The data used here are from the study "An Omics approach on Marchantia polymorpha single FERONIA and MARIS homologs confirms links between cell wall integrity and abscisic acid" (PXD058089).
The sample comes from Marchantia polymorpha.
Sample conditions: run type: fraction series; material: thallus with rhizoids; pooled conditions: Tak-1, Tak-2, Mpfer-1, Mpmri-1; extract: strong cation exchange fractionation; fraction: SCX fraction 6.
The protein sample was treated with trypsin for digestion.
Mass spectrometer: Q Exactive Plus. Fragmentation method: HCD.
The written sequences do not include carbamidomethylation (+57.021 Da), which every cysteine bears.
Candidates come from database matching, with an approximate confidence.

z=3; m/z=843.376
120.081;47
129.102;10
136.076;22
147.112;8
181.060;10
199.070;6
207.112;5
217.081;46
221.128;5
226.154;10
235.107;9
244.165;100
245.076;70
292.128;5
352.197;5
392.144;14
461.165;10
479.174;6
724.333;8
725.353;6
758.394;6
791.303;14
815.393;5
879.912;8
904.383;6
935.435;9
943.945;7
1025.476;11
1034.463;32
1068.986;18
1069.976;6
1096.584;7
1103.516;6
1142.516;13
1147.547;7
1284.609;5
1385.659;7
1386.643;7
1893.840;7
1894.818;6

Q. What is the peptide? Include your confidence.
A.
1) DEFSYQEMITHLPMCSVTDPK [99%]

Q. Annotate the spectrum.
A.
y_1 147.112
y_2 244.165
y_9 1034.463
y_10 1147.547
y_11 1284.609
y_12 1385.659
y_14²⁺ 815.393
y_15²⁺ 879.912
y_16²⁺ 943.945
y_17²⁺ 1025.476
y_18²⁺ 1068.986
y_19²⁺ 1142.516
b_2 245.076
b_3 392.144
b_4 479.174
y_1-H2O 129.102
y_2-H2O 226.154
y_16-NH3²⁺ 935.435
b_4-H2O 461.165
a_2 217.081
internal FS-CO 207.112
internal FS 235.107
internal YQ 292.128
internal ITH 352.197
imm(F) 120.081
imm(Y) 136.076

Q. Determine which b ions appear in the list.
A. b2, b3 and b4.

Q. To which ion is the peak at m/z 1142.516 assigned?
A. The peak at m/z 1142.516 belongs to y_19²⁺, i.e. the last 19 residues (FSYQEMITHLPMCSVTDPK), charge 2+.

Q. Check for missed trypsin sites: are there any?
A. Missed sites: 0.